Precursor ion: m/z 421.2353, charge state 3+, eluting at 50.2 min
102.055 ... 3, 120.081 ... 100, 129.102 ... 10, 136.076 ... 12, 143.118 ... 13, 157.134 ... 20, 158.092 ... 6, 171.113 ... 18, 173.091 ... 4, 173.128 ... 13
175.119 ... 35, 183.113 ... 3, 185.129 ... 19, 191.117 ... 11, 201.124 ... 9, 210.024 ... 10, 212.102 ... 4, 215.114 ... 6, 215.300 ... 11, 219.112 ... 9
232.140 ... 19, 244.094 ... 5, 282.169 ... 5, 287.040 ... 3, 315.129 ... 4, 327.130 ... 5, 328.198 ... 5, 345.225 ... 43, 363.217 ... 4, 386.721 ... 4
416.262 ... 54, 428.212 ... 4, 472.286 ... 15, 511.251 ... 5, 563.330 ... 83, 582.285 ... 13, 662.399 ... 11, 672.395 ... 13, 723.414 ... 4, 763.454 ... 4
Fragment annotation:
imm F	120.08
y5	563.33
y4	416.26
y3	345.23
y1	175.12
a2	157.13
b2	185.13
y2	232.14
internal LG	171.11
internal LG-CO	143.12
internal TV-CO	173.13
b7-H2O	582.29
y6	662.40
internal FA-CO	191.12
internal FA	219.11
internal TV	201.12
y1-NH3	158.09
y2-NH3	215.11
y5++	282.17
y3-NH3	328.20
internal ADG	244.09
internal AADG	315.13
internal AT	173.09
b5	428.21
internal TV-H2O	183.11
Sequence: LAADGATVFALGR, confident, 99%
Modified residues: none; Calculated monoisotopic mass: 1260.6826 Da; Error: +1.1 ppm; Intensity explained: 83%; Neutral mass: 1260.684 Da; Order taken from the database: L1-A2, A3-G5, A6-T7

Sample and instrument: This one is from Frankia alni ACN14a. Experimental condition: strain: ACN14a. Protein cleavage by trypsin. The instrument was Q Exactive.